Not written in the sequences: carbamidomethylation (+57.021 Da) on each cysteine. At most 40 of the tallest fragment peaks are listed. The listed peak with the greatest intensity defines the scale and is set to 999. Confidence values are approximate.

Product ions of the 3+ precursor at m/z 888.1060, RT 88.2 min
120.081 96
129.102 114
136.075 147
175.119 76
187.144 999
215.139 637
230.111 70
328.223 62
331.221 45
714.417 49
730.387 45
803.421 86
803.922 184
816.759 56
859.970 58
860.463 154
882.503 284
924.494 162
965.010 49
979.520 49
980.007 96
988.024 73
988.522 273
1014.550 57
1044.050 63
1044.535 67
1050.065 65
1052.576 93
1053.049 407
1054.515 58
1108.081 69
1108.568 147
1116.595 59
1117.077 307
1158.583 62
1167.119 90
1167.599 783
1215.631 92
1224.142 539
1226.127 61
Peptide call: MGVGLGAAPGPGM[+15.9949]AFAESYPAPIETVR [0.50]; M[+15.9949]GVGLGAAPGPGMAFAESYPAPIETVR [0.10]
Observed mass: 2661.296 Da
Assignments (first sequence):
  120.08 imm(F)
  136.08 imm(Y)
  175.12 y(1)
  714.42 y(6)
  882.50 y(8)

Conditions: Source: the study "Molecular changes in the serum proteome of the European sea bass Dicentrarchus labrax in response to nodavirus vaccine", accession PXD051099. The sample was obtained from Dicentrarchus labrax. Proteins were subjected to digestion with trypsin. The instrument in this experiment was Orbitrap Exploris 480.